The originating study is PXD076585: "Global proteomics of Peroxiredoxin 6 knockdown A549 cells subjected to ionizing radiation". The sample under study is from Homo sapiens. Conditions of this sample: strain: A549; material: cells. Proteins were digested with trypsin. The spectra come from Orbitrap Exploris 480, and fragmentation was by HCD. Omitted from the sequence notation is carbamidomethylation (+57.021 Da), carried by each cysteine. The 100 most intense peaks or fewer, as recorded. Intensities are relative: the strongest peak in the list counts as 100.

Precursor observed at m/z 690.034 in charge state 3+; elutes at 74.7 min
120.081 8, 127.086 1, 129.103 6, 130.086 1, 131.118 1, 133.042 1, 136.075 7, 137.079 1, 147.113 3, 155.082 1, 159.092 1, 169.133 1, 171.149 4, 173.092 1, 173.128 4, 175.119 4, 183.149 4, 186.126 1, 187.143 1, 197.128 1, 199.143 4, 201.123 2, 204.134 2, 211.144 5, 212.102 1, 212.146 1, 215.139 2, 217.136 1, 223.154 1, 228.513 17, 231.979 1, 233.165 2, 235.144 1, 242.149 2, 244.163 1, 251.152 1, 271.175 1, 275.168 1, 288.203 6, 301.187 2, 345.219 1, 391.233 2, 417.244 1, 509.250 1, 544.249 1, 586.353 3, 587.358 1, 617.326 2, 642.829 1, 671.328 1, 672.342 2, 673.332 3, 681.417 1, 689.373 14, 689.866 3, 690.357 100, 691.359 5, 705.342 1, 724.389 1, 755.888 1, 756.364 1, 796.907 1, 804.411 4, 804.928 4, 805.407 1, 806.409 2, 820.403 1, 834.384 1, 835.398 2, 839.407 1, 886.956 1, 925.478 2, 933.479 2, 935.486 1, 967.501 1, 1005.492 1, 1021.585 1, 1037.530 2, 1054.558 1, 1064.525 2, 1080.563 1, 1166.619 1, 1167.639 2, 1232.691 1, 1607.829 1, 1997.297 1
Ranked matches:
* VVVYPSNQTLKDYLSWR - near certain
Mods: none; Monoisotopic mass: 2067.0789 Da; Backbone bonds with an ion: 8 of 16; Protein match: Probable tRNA(His) guanylyltransferase (THG1L, Q9NWX6); Species: Homo sapiens; Measured neutral mass: 2067.080 Da; Residues whose order the peaks leave open: V3-Y4, S6-T9, Y13-W16
Ion assignments:
m/z 136.075: immonium Y
m/z 199.143: b2
m/z 804.411: y13++
m/z 171.149: a2
m/z 175.119: y1
m/z 839.407: y6
m/z 935.486: y15++
m/z 724.389: y5
m/z 1080.563: y8
m/z 1607.829: y13
m/z 755.888: y12++
m/z 159.092: immonium W
m/z 967.501: y7
m/z 137.079: immonium Y isotope